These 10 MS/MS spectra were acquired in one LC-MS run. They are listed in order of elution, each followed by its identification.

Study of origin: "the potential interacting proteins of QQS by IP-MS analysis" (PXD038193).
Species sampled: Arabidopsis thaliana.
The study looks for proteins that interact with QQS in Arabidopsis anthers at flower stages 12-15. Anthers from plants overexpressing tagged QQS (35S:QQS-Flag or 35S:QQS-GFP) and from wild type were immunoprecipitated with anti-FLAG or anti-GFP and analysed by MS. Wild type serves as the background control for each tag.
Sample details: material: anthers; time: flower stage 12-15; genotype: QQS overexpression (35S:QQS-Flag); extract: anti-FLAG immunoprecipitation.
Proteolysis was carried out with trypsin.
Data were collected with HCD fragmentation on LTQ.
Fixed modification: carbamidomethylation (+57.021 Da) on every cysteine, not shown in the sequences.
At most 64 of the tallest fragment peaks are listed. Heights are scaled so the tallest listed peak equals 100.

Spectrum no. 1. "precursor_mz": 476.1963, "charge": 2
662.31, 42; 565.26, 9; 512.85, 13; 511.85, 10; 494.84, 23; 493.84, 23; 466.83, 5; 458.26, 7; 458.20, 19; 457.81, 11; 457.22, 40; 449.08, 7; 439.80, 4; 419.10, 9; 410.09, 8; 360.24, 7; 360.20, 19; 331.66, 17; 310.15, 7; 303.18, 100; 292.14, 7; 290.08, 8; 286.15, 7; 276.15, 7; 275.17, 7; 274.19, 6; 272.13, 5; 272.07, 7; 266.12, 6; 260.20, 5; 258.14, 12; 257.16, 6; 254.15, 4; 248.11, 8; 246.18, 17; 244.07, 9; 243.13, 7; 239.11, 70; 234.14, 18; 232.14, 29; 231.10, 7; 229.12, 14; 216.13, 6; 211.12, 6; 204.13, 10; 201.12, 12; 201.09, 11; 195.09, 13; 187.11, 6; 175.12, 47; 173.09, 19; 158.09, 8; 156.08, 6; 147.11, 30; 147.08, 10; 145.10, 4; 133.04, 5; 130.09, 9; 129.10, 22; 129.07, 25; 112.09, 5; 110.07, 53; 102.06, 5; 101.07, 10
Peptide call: ECPSESSR (fairly confident)
Share of listed intensity explained: 16%; Measured neutral mass: 950.378 Da; Residues whose order the peaks leave open: E1-C2, S4-S7
Assignments:
175.12 y1
662.31 y6
331.66 y6++
565.26 y5
290.08 b2
158.09 y1-NH3
272.07 b2-H2O
102.06 a1
112.09 imm(R-NH3)
133.04 imm(C(cam))

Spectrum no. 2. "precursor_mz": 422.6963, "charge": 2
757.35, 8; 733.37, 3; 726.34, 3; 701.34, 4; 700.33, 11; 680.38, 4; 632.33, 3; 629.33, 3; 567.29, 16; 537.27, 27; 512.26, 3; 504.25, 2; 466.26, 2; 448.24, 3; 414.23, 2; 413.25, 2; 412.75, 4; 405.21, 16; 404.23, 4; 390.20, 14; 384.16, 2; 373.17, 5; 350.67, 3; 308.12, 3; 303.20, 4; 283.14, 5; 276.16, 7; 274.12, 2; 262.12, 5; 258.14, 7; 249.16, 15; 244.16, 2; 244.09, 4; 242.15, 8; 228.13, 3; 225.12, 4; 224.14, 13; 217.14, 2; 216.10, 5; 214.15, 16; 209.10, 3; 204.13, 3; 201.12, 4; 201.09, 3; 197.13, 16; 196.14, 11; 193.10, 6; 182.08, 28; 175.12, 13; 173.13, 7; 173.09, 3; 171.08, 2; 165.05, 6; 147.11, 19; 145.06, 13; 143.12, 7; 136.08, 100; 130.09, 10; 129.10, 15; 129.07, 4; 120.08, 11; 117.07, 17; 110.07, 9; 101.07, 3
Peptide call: SGYFNEK (confident)
Share of listed intensity explained: 50%; Measured neutral mass: 843.378 Da; Residues whose order the peaks leave open: none
Assignments:
136.08 imm(Y)
537.27 y4
147.11 y1
117.07 a2
129.10 y1-H2O
390.20 y3
145.06 b2
120.08 imm(F)
700.33 y5
130.09 y1-NH3
757.35 y6
258.14 y2-H2O
276.16 y2
262.12 int FN
373.17 y3-NH3
216.10 int NE-CO
244.09 int NE
350.67 y5++
308.12 b3

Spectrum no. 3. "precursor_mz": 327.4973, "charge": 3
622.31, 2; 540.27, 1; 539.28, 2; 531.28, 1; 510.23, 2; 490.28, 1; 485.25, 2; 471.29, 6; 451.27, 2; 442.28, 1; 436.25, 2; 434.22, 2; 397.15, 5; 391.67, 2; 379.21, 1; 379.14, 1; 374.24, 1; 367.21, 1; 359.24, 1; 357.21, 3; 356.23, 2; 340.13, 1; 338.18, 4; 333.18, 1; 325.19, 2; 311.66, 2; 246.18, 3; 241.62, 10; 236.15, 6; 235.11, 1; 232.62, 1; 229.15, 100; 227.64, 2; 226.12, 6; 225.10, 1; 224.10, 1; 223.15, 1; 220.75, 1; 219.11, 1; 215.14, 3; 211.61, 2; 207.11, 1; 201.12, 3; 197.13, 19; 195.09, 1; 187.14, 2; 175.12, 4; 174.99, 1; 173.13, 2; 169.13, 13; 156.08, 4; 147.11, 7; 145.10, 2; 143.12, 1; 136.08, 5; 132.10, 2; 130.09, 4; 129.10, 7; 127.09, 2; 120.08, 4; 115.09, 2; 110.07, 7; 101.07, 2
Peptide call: VVCHFYR (fairly confident)
Share of listed intensity explained: 11%; Measured neutral mass: 979.470 Da; Residues whose order the peaks leave open: none
Assignments:
110.07 imm(H)
136.08 imm(Y)
338.18 y2
120.08 imm(F)
175.12 y1
311.66 y4++
485.25 y3
622.31 y4
391.67 y5++
Further peaks fit a co-eluting peptide: DSHGIPQVK/3 at m/z 327.51, with y1 147.11, y2 246.18, b3 340.13, y3 374.24, b4 397.15, y4 471.29, b5 510.23

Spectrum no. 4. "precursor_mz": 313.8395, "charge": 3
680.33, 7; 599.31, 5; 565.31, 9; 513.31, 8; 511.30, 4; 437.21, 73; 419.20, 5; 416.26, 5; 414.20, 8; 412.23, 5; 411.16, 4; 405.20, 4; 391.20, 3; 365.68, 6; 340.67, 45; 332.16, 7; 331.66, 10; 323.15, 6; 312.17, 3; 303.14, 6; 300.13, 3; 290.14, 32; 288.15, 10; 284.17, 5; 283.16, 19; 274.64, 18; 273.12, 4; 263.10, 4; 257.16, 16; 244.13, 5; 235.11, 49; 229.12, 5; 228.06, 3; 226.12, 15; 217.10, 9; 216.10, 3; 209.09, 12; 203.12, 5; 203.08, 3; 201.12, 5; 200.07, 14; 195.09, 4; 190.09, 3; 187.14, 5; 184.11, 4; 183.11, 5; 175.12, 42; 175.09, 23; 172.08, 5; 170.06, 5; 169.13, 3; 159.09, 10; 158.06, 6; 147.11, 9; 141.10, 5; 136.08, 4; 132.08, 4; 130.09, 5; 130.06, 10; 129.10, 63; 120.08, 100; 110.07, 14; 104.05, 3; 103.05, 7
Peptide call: IWEVAGHK (fairly confident)
Share of listed intensity explained: 15%; Measured neutral mass: 938.497 Da; Residues whose order the peaks leave open: I1-E3
Assignments:
129.10 y1-H2O
110.07 imm(H)
159.09 imm(W)
147.11 y1
412.23 y4
130.09 y1-NH3
599.31 b5
284.17 y2
405.20 y7-NH3++
511.30 y5

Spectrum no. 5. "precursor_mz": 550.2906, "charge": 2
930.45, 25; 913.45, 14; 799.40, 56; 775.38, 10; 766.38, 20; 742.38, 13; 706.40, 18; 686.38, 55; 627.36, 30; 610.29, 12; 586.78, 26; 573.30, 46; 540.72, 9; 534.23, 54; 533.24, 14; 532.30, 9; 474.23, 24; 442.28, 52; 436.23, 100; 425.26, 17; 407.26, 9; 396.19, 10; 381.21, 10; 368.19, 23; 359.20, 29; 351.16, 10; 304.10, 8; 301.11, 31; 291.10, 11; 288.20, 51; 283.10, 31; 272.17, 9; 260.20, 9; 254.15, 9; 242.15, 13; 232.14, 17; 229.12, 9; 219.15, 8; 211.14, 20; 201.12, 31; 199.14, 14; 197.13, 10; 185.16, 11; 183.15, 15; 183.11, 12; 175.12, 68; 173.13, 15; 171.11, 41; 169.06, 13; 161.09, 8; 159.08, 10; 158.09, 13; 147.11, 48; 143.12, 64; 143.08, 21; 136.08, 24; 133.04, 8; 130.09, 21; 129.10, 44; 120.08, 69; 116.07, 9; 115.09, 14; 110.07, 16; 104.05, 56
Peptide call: EGNILVDSPR (confident)
Share of listed intensity explained: 21%; Measured neutral mass: 1098.567 Da; Residues whose order the peaks leave open: E1-N3, S8-P9
Assignments:
175.12 y1
686.38 y6
573.30 y5
301.11 b3
283.10 b3-H2O
359.20 y3
474.23 y4
169.06 b2-H2O
158.09 y1-NH3
159.08 a2
396.19 b4-H2O

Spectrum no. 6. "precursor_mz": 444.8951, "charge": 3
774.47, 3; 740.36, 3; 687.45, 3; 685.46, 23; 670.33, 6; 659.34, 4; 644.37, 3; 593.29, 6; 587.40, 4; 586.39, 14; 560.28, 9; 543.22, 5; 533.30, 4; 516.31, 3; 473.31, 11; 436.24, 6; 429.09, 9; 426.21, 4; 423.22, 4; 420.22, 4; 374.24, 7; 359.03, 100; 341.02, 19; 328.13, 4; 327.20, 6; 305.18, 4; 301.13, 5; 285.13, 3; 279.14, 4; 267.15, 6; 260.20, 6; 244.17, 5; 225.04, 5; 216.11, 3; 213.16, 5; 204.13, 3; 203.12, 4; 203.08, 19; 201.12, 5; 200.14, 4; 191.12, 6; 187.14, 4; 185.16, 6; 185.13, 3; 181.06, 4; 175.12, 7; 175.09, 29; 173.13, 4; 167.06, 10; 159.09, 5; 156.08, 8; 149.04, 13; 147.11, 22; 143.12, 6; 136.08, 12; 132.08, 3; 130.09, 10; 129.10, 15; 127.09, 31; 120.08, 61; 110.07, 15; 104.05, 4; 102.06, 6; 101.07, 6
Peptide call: QNFGNLVHFEK (fairly confident)
Share of listed intensity explained: 26%; Measured neutral mass: 1331.663 Da; Residues whose order the peaks leave open: Q1-L6, F9-E10
Assignments:
120.08 imm(F)
147.11 y1
129.10 y1-H2O
110.07 imm(H)
130.09 y1-NH3
560.28 y4
327.20 int NLV
101.07 a1
102.06 imm(E)
543.22 b5-H2O
423.22 y3
659.34 y5

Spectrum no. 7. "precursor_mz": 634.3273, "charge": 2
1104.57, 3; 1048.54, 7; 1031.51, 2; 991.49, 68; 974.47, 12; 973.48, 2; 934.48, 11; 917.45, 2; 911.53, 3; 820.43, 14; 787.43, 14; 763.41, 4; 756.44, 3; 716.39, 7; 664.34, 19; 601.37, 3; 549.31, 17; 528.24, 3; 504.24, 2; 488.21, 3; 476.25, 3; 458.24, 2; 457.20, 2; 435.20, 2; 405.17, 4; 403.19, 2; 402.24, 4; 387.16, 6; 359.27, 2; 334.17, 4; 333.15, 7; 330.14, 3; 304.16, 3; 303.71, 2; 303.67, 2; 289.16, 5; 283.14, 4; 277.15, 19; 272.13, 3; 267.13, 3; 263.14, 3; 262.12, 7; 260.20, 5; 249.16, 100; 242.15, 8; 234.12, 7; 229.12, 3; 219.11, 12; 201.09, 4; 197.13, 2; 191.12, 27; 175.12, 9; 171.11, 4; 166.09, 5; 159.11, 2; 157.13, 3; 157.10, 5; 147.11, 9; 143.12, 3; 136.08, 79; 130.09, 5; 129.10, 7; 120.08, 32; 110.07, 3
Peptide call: YIGNGVDFLNR (confident)
Share of listed intensity explained: 69%; Measured neutral mass: 1266.640 Da; Residues whose order the peaks leave open: none
Assignments:
249.16 a2
136.08 imm(Y)
991.49 y9
120.08 imm(F)
277.15 b2
664.34 y5
549.31 y4
820.43 y7
974.47 y9-NH3
934.48 y8
175.12 y1
129.10 int GV-CO
157.10 int GV
289.16 y2
763.41 y6
334.17 b3
402.24 y3
171.11 int IG
1104.57 y10
488.21 b5-NH3
272.13 y2-NH3
143.12 int IG-CO
973.48 y9-H2O
917.45 y8-NH3

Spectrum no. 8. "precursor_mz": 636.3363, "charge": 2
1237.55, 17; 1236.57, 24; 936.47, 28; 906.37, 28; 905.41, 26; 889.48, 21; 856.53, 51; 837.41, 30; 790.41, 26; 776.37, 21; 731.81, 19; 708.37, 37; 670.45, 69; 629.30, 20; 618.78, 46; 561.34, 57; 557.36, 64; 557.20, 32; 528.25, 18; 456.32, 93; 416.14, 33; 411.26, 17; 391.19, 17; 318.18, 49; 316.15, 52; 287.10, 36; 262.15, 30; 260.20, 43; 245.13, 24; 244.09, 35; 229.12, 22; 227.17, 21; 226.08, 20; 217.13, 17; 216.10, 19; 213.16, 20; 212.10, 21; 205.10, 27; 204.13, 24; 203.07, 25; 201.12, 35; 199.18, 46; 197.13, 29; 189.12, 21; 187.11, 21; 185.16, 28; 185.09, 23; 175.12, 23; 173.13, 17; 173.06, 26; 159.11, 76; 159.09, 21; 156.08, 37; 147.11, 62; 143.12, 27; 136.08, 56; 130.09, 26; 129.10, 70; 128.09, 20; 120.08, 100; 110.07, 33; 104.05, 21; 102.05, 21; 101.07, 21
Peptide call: DGNEWITPVIK (confident)
Share of listed intensity explained: 30%; Measured neutral mass: 1270.658 Da; Residues whose order the peaks leave open: D1-G2, P8-V9
Assignments:
456.32 y4
129.10 y1-H2O
670.45 y6
557.36 y5
147.11 y1
856.53 y7
260.20 y2
287.10 b3
416.14 b4
130.09 y1-NH3
173.06 b2
102.05 imm(E)
159.09 imm(W)
411.26 int ITPV

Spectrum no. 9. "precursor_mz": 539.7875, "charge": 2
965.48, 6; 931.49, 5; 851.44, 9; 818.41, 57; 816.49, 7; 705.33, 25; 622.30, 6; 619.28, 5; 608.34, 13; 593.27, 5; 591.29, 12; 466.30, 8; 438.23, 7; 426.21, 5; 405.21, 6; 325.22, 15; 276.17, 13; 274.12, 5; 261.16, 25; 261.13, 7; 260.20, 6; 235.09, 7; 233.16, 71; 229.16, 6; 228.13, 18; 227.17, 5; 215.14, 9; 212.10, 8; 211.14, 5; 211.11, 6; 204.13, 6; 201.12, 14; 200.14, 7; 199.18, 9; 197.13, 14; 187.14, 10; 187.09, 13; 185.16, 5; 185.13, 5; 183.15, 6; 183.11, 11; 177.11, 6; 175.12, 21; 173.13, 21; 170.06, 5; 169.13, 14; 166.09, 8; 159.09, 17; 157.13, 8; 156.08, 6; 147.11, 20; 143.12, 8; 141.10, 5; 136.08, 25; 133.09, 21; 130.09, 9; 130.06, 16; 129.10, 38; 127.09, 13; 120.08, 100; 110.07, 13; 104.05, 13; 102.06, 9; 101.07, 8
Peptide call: FILNWETR (confident)
Share of listed intensity explained: 41%; Measured neutral mass: 1077.560 Da; Residues whose order the peaks leave open: none
Assignments:
120.08 imm(F)
233.16 a2
818.41 y6
705.33 y5
261.16 b2
175.12 y1
159.09 imm(W)
276.17 y2
591.29 y4
102.06 imm(E)
405.21 y3
931.49 y7

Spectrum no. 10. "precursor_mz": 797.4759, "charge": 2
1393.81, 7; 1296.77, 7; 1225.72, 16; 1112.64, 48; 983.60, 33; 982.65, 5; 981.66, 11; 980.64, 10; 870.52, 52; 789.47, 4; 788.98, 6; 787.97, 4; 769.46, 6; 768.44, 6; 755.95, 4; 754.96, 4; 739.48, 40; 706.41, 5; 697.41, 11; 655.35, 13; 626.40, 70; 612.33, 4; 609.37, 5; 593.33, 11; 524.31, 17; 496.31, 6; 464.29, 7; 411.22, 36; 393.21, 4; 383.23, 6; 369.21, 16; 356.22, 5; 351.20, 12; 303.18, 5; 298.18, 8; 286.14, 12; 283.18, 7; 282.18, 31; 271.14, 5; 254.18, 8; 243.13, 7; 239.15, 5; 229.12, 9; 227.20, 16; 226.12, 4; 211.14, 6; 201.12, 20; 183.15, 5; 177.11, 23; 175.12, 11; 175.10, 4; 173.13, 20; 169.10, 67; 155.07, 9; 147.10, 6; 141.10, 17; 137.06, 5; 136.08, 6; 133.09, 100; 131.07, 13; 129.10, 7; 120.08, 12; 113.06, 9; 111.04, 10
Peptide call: SLPAIELMLPLLQR (confident)
Share of listed intensity explained: 63%; Measured neutral mass: 1592.937 Da; Residues whose order the peaks leave open: S1-L2, P10-L12
Assignments:
626.40 y5
169.10 int PA
870.52 y7
1112.64 y9
739.48 y6
411.22 int PAIE
983.60 y8
282.18 int LPA
173.13 a2
201.12 b2
524.31 int PAIEL
141.10 int PA-CO
1225.72 y10
369.21 b4
655.35 int PAIELM
351.20 b4-H2O
175.12 y1
697.41 y12++
593.33 b6-H2O
298.18 b3
243.13 int IE
1393.81 y12
464.29 b5-H2O
1296.77 y11
211.14 int LP
706.41 b7-H2O
356.22 int IEL
183.15 int LP-CO
609.37 y5-NH3
303.18 y2